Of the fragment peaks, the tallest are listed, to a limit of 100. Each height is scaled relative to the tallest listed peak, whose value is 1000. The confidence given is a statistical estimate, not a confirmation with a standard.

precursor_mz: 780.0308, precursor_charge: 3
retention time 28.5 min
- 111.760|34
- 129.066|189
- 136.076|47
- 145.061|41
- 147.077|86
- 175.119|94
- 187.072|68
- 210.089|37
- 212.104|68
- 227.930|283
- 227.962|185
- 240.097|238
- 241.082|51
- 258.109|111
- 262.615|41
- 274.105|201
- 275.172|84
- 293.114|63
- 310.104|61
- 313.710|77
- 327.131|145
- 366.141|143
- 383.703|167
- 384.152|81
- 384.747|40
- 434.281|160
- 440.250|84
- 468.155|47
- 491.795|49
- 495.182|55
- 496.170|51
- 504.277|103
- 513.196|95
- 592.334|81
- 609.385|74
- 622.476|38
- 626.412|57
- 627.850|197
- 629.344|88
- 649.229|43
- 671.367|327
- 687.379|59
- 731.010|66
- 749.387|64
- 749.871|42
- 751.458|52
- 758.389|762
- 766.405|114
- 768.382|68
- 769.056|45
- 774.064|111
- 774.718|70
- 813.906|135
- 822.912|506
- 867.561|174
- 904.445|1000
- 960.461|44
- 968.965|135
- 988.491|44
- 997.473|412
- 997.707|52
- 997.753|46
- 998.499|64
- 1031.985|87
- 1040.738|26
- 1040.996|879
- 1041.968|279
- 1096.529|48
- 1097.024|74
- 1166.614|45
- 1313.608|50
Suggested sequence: EQSGEYEC(+71.04)SASNDVAAPVVRR (0.90)
PTMs: propionamide on C8
Mass error: +2.2 ppm
Explained intensity: 68%
Bonds covered: 14 of 20
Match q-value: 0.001
Organism: Mus musculus
Measured neutral mass: 2337.071 Da
Peak annotations:
136.076: Imm-Y
145.061: int(SG)
175.119: y_1+
187.072: int(GE)
240.097: b_2-H2O+
241.082: b_2-NH3+
258.109: b_2+
274.105: int(SGE)
293.114: int(EY)
313.710: y_5++
327.131: b_3-H2O+
384.152: b_4-H2O+
384.747: y_7++
434.281: y_8++
491.795: y_9++
513.196: b_5-H2O+
592.334: y_11++
609.385: y_5-NH3+
626.412: y_5+
627.850: y_12++
671.367: y_13++
749.387: y_14-H2O++
749.871: y_14-NH3++
751.458: y_7-NH3+
758.389: y_14++
813.906: y_15-H2O++
822.912: y_15++
867.561: y_8+
904.445: y_16++
960.461: y_17-NH3++
968.965: y_17++
997.473: y_18++
1031.985: y_19-H2O++
1040.996: y_19++

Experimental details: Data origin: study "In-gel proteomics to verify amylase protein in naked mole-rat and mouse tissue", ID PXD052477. Organisms in this study: Mus musculus and Heterocephalus glaber. Digestion of the proteins employed trypsin. MS instrument: Orbitrap Exploris 480 | fragmentation: HCD.